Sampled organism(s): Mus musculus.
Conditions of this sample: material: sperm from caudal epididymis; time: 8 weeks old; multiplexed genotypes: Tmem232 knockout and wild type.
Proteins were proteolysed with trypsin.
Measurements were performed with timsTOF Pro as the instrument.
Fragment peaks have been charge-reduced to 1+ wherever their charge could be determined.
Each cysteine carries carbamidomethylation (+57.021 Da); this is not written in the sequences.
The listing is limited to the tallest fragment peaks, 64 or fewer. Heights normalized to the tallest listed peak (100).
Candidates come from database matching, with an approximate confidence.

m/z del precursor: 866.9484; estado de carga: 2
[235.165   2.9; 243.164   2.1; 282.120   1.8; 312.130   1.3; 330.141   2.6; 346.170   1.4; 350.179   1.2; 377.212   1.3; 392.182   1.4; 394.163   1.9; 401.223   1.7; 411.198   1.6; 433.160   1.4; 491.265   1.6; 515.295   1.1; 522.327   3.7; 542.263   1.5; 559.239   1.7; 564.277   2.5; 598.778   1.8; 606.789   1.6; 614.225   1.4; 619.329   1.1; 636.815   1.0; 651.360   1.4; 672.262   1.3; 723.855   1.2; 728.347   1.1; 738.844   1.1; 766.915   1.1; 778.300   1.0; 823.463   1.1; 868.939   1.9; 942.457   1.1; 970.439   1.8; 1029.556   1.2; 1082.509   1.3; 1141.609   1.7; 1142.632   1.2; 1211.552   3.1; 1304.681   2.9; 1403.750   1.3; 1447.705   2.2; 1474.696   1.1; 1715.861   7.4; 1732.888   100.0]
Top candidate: no reliable match
Neutral mass: 1731.882 Da